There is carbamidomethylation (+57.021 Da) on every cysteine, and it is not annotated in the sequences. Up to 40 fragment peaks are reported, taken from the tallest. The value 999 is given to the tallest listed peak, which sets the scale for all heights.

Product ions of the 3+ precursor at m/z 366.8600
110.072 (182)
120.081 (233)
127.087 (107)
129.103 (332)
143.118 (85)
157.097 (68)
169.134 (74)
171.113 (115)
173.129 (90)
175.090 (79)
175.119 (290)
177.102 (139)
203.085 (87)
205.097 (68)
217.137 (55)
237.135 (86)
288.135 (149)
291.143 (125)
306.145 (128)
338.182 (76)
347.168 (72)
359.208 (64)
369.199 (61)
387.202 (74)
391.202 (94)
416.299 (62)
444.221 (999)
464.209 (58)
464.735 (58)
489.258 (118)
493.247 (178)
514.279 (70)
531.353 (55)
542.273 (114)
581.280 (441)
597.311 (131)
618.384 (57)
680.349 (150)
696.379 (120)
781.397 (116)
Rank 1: LGFTVHPGDR
Estimated probability: 99%
Competing matches: none found
Modified residues: none
Elemental formula: C49H75N15O14
Theoretical neutral mass: 1097.5618 Da
Precursor error: -3.3 ppm
Share of listed intensity explained: 67%
Bond coverage: 8 of 9
Source protein: Nuclear pore membrane glycoprotein 210 (NUP210, Q8TEM1)
Protein's organism: Homo sapiens
Peak assignments: y1+ +R 175.12; y3+ +GD 347.17; y4+ +P 444.22; y5+ +H 581.28; y5++ 291.14; y6+ +V 680.35; y7+ +T 781.40; y7++ 391.20; y8++ +F 464.74; y9++ +G 493.25; b2+ +LG 171.11; a2+ 143.12; internal-GF-CO 177.10; internal-GF 205.10; internal-VH 237.14; internal-GFT-H2O 288.14; internal-GFT 306.15; internal-TVH 338.18; imm H 110.07; imm F 120.08

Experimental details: Sample source (organism): Homo sapiens. The technique used to fragment the peptides was HCD.